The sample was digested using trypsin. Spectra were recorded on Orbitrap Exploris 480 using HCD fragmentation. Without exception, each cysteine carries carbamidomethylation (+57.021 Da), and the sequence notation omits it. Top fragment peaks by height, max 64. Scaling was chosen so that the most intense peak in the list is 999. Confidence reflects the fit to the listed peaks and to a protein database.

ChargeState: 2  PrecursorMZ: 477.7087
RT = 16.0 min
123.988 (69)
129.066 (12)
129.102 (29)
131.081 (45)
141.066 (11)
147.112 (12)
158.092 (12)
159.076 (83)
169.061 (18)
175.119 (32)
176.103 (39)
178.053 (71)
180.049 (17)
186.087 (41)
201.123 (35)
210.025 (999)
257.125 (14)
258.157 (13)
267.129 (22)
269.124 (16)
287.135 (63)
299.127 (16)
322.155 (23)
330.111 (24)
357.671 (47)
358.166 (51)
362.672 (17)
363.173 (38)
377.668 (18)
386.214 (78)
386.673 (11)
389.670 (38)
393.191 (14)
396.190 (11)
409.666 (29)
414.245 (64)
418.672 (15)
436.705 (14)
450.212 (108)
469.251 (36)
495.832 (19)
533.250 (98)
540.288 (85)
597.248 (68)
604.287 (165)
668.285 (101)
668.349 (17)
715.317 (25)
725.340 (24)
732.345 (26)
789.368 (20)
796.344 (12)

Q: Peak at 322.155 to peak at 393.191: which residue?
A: Gap: 71.036 | Match: alanine (A) | Residue mass: 71.037

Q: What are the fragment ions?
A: y1 (175.119), y2 (322.155), y3 (393.191), y4 (450.212), y5 (597.248), y5²⁺ (299.127), y6 (668.285), y7 (796.344), b2 (159.076), b3 (287.135), y1-NH3 (158.092), y2-CH4SO (258.157), y4-CH4SO (386.214), y5-CH4SO (533.250), y5-CH4SO²⁺ (267.129), y6-CH4SO (604.287), y7-CH4SO (732.345), y8-CH4SO (789.368), y8-NH3²⁺ (418.672), b2-H2O (141.066), b3-H2O (269.124), a2 (131.081), int. GQA (257.125)

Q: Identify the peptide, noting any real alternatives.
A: TGQAM[Oxidation]GAM[Oxidation]R
Match probability: 99%
Could also be: nothing close

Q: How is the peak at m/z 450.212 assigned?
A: At m/z 450.212: y4, corresponding to the last 4 residues (GAMR), charge 1+.

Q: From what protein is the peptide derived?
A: Late embryogenesis abundant protein 76 (P13934, Brassica napus), residues 21 to 29 (shared; other genes: 10).

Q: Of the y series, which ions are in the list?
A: y1, y2, y3, y4, y5, y6 and y7.